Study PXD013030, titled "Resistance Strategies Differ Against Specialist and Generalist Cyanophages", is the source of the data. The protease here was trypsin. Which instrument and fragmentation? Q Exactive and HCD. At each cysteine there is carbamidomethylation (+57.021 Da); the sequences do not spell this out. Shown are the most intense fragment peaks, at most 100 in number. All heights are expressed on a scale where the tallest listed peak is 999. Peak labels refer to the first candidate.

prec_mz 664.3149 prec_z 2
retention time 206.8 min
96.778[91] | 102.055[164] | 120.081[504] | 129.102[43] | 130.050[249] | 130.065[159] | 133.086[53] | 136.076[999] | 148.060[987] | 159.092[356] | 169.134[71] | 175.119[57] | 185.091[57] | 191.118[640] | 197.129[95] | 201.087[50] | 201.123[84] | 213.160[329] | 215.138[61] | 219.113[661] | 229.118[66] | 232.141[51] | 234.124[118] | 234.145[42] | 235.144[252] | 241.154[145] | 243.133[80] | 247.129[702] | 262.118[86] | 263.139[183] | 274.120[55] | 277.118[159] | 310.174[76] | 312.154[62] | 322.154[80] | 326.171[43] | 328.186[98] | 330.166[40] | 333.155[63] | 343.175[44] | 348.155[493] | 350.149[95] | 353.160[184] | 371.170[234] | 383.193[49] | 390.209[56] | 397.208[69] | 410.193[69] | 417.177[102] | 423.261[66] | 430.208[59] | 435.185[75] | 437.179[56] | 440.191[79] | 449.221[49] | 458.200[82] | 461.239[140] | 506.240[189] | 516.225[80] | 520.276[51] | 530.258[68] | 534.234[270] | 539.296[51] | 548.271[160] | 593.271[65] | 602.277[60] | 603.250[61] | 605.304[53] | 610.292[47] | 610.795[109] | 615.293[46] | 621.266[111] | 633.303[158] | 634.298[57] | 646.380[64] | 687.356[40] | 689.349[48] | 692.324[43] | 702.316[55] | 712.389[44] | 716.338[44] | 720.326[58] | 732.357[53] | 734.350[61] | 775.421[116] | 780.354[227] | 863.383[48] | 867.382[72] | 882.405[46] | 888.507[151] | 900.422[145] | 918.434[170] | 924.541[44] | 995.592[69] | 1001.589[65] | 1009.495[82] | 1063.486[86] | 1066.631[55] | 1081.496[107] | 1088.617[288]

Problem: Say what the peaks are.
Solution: 102.055 = imm(E); 120.081 = imm(F); 130.050 = y1-H2O; 136.076 = imm(Y); 148.060 = y1; 159.092 = imm(W); 185.091 = SP internal; 191.118 = a2; 201.123 = LS internal; 215.138 = EL-CO internal; 219.113 = b2; 229.118 = y2-H2O; 235.144 = YV-CO internal; 243.133 = EL internal; 247.129 = y2; 263.139 = YV internal; 274.120 = SW internal; 277.118 = FE internal; 312.154 = ELS-H2O internal; 322.154 = WY-CO internal; 330.166 = ELS internal; 348.155 = b3; 350.149 = WY internal; 353.160 = PSW-H2O internal; 371.170 = PSW internal; 410.193 = y3; 437.179 = SWY internal; 449.221 = WYV internal; 458.200 = SPSW internal; 461.239 = b4; 520.276 = a5; 530.258 = b5-H2O; 534.234 = PSWY internal; 548.271 = b5; 633.303 = PSWYV internal; 732.357 = b7; 780.354 = y6; 867.382 = y7; 900.422 = b8-H2O; 918.434 = b8; 1063.486 = b9-H2O; 1081.496 = b9

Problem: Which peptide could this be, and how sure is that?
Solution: {"AFELSPSWYVE": "99%"}

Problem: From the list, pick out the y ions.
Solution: y1, y2, y3, y6 and y7.

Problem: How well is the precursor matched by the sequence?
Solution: The deviation from the calculated m/z of 664.3139 is +1.5 ppm.

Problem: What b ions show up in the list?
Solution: b2, b3, b4, b5, b7, b8 and b9.